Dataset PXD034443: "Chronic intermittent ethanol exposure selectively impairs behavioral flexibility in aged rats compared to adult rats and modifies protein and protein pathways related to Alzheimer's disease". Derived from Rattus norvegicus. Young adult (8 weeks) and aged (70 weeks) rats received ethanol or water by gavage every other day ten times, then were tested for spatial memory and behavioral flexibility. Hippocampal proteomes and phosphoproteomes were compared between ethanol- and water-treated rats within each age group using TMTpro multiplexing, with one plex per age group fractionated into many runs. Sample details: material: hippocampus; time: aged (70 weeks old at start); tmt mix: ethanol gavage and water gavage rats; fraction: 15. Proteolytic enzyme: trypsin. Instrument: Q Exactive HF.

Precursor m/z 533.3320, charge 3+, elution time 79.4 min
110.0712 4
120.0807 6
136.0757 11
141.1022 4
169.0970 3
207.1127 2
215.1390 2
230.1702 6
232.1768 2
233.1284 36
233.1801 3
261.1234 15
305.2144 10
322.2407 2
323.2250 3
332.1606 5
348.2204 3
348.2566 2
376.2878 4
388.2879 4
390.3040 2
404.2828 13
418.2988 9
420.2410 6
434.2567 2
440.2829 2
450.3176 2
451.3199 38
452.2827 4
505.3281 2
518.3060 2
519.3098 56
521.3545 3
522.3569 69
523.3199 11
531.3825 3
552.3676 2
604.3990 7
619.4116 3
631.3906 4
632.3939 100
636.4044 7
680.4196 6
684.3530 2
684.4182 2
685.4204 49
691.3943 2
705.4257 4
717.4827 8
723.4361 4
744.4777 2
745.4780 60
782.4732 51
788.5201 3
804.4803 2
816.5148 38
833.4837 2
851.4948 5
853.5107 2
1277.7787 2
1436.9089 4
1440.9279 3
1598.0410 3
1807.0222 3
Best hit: (+304.21)-VDLLAPYAK(+304.21)
Confidence: high, 99%
Mods: a TMTpro tag on the N-terminus and a TMTpro tag on K9 | Error: +0.3 ppm | Explained intensity: 80% | Backbone bonds with an ion: 8 of 8 | Measured neutral mass: 1596.974 Da | Termini: one end was not made by the enzyme | Residues whose order the peaks leave open: none
Labelled peaks: 632.39 b3 | 522.36 y2 | 745.48 b4 | 519.31 b2 | 782.47 y4 | 685.42 y3 | 451.32 y1 | 816.51 b5 | 233.13 PY-28 internal | 261.12 PY internal | 404.28 b1 | 136.08 imm(Y) | 305.21 intact tag | 717.48 a4 | 604.40 a3 | 332.16 APY internal | 376.29 a1 | 141.10 AP-28 internal | 169.10 AP internal | 788.52 a5 | 853.51 y5 | 505.33 y2-17